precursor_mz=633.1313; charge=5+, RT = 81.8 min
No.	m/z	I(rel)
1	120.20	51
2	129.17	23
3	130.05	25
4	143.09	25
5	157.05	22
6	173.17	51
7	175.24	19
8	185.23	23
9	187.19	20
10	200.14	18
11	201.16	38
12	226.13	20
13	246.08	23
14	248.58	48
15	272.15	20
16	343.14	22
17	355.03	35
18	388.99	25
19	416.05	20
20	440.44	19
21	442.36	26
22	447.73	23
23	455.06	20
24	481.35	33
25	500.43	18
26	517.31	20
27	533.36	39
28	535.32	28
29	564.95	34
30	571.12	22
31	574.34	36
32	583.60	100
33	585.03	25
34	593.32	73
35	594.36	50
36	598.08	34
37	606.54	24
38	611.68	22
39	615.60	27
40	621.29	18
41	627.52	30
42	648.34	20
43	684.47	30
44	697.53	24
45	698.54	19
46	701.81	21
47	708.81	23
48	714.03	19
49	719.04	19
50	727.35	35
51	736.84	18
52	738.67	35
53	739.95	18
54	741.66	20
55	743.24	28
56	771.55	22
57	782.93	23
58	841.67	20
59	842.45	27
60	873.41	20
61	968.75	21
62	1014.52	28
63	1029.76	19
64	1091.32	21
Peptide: AAEAVEIVSIGDAAEIRDSVPGAEFAPHLAR - probable, 90%
Modifications: none
Bond coverage: 12 of 30
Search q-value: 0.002
Measured neutral mass: 3160.620 Da
Assignments: imm. F (120.20), b2 (143.09), y1 (175.24), y2 (246.08), b3 (272.15), b4 (343.14), b5 (442.36), y11 2+ (583.60), y5 (593.32), b7 (684.47), b15 2+ (714.03), y21 3+ (727.35), y18 2+ (968.75)

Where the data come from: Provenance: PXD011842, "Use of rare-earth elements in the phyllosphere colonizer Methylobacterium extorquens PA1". The biological material was derived from Methylorubrum extorquens PA1. Experimental condition: strain: PA1; material: bacterial cells. Cleaved with trypsin. For these measurements the instrument was Orbitrap Fusion and fragmentation was done by HCD. Fragment masses are of low resolution, good to about 0.5 m/z.